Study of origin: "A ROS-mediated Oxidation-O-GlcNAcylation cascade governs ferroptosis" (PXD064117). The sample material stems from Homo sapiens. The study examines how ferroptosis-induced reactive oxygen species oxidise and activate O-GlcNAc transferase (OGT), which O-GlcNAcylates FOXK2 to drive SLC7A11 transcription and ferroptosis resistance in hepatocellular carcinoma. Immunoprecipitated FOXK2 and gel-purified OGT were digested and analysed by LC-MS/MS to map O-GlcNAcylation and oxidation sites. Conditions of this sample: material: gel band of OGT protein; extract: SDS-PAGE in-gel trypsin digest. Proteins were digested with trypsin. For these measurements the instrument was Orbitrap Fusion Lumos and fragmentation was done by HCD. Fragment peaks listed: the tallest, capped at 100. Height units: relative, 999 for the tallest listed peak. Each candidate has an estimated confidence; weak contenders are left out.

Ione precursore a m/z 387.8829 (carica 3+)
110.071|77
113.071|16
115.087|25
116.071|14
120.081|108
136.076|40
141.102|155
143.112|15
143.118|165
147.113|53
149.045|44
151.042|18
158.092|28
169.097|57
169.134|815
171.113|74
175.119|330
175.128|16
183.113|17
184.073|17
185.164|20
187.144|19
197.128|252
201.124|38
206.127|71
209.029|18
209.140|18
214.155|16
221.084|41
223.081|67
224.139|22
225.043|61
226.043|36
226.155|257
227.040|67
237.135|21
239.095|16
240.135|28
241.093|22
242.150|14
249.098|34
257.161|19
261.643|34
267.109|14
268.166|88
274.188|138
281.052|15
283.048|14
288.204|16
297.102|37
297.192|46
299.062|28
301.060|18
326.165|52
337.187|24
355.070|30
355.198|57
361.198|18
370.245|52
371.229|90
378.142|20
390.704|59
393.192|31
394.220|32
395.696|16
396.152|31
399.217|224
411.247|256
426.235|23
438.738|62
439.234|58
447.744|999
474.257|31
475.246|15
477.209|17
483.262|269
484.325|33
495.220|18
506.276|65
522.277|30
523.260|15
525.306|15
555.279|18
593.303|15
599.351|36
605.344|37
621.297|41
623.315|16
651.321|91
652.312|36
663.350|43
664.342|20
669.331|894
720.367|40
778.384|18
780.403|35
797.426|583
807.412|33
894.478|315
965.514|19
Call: PVAPKEEHVR (99%)
Monoisotopic mass: 1160.6302 Da; Mass error: -2.9 ppm; Intensity explained: 81%; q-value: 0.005; Protein: UDP-N-acetylglucosamine--peptide N-acetylglucosaminyltransferase 110 kDa subunit (OGT, O15294); Taxon: Homo sapiens; Measured neutral mass: 1160.627 Da; Specificity: one end was not made by the enzyme; Order not fixed by the main ion series: P1-V2
Interpreted peaks: y1 = 175.119; y2 = 274.188; y3 = 411.247; y3^2+ = 206.127; y5 = 669.331; y6 = 797.426; y6^2+ = 399.217; y7 = 894.478; y7^2+ = 447.744; y8 = 965.514; y8^2+ = 483.262; b2 = 197.128; b3 = 268.166; y1-17 = 158.092; y2-17 = 257.161; y3-17 = 394.220; y4-18 = 522.277; y4-17 = 523.260; y4-18^2+ = 261.643; y5-18 = 651.321; y5-18^2+ = 326.165; y6-17 = 780.403; y6-17^2+ = 390.704; y7-18^2+ = 438.738; y7-17^2+ = 439.234; y8-18^2+ = 474.257; a2 = 169.134; int(AP-28) = 141.102; int(VA-28) = 143.118; int(AP) = 169.097; int(VA) = 171.113; int(HV-28) = 209.140; int(PK) = 226.155; int(HV) = 237.135; int(EH-18) = 249.098; int(EH) = 267.109; int(APK) = 297.192; int(PKE-18) = 337.187; int(PKE) = 355.198; int(EEH-18) = 378.142; int(EEH) = 396.152; int(APKE) = 426.235; int(EEHV) = 495.220; int(PKEEH) = 621.297; int(PKEEHV) = 720.367; imm. H = 110.071